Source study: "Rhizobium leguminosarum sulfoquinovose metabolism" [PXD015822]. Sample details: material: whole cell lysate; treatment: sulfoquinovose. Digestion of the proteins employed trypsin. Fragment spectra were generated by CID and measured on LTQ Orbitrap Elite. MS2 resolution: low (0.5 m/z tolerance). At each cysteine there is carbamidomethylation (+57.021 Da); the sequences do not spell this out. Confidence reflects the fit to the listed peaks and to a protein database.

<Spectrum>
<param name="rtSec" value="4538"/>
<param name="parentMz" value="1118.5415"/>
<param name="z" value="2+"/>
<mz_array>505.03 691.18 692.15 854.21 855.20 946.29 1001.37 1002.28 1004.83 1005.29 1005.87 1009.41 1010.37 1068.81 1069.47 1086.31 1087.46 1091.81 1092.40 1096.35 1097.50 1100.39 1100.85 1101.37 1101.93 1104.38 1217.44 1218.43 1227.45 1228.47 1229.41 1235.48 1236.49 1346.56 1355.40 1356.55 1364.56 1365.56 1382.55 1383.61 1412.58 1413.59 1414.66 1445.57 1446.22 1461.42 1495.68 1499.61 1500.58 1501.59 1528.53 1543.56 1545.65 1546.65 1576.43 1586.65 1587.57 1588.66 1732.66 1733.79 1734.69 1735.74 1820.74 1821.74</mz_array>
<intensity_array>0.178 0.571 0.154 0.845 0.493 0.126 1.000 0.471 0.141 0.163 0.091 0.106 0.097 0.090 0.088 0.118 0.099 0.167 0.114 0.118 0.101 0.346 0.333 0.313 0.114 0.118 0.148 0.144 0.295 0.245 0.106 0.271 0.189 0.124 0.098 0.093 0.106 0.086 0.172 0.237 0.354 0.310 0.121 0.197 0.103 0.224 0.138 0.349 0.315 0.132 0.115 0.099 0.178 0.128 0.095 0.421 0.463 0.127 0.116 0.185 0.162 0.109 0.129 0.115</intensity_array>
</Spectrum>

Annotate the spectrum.
505.03 = y5, 691.18 = y7, 854.21 = y8, 1001.37 = y9, 1227.45 = y11, 1412.58 = y13, 1499.61 = y14, 1586.65 = y15, 1733.79 = y16, 1820.74 = y17, 1004.83 = y19++, 1068.81 = y20++, 1009.41 = b10, 1235.48 = b12, 1382.55 = b13, 1545.65 = b14, 1104.38 = b11-H2O, 1217.44 = b12-H2O, 1364.56 = b13-H2O, 1528.53 = b14-NH3, 692.15 = y7 13C, 855.20 = y8 13C, 1002.28 = y9 13C, 1228.47 = y11 13C, 1236.49 = b12 13C, 1413.59 = y13 13C, 1500.58 = y14 13C, 1546.65 = b14 13C, 1587.57 = y15 13C, 1734.69 = y16 13C, 1821.74 = y17 13C

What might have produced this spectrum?
VQSTSFSSGQILFYGETAEGK
Chance of being right: 0.99

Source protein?
Fimbrial protein (HLI17_20495, A0A7Y2R752, Rhizobium laguerreae), residues 86 to 106.

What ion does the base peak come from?
The peak at m/z 1001.37 is the ion y9, which here means the last 9 residues (FYGETAEGK), charge 1+.